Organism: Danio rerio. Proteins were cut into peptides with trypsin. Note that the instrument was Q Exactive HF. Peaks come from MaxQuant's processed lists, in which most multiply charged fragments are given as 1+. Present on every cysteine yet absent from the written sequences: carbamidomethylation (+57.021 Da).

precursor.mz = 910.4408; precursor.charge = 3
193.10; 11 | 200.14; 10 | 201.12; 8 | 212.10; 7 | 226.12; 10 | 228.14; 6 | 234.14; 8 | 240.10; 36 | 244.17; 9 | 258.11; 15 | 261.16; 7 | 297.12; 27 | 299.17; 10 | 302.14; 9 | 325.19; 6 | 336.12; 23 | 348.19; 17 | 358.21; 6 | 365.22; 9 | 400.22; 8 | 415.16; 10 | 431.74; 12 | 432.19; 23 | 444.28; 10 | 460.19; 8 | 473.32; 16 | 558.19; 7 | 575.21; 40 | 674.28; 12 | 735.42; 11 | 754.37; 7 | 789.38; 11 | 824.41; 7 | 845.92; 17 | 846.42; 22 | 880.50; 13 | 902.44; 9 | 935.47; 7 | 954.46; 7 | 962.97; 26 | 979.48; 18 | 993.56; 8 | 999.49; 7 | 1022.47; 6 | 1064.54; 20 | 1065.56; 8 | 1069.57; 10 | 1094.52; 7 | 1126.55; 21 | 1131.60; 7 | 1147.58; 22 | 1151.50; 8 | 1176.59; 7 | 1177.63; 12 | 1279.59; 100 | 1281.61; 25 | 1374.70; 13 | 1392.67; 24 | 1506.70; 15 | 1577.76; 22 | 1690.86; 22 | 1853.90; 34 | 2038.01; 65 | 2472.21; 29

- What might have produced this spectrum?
  EQGYDVIAYLANIGQDEDFDVARK
Est. probability: 99%
Alternative assignments: -

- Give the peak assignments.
  y4 473.32 | y6 735.42 | y8 979.48 | y9 1094.52 | y11 1279.59 | y12 1392.67 | y13 1506.70 | y14 1577.76 | y14++ 789.38 | y15 1690.86 | y15++ 845.92 | y16 1853.90 | y17++ 962.97 | y18 2038.01 | y20++ 1126.55 | y22 2472.21 | b2 258.11 | y17-NH3++ 954.46 | b2-H2O 240.10 | b3-H2O 297.12 | b4-H2O 460.19 | b5-H2O 575.21 | b6-H2O 674.28 | internal-NI-CO 200.14 | internal-NI 228.14 | internal-LAN 299.17 | internal-GYD 336.12 | internal-IAY 348.19

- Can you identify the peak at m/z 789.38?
  What appears at m/z 789.38 is y14++, namely the last 14 residues (ANIGQDEDFDVARK), charge 2+.

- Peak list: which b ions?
  b2.

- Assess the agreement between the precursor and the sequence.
  Calc. m/z 910.4400, error +0.9 ppm.